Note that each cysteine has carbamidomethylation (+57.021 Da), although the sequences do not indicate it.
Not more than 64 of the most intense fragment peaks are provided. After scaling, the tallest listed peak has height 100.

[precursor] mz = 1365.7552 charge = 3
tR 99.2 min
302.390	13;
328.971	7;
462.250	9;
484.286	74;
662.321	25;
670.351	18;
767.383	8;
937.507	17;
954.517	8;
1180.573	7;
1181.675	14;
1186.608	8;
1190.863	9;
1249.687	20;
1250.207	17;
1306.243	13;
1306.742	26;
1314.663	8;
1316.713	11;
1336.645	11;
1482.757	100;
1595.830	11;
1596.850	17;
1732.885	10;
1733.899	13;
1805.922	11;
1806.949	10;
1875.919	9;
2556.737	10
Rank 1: LRVDPVNFKLLSHCLLVTLAAHLPAEFTPAVHASLDK via the M+2 peak - 60%
Precursor neutral mass: 4094.244 Da (M+2 peak)
Labelled peaks: 462.250 is y4, 484.286 is b4, 670.351 is y6, 937.507 is y9, 1249.687 is b22^2, 1306.243 is b23^2, 1306.742 is b23^2 13C, 1314.663 is y12, 1482.757 is y14, 1595.830 is y15, 1732.885 is y16, 1733.899 is y16 13C

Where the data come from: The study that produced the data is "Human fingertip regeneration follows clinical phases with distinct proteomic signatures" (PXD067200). The material is from Homo sapiens. Proteins were digested with trypsin. The data come from Q Exactive HF.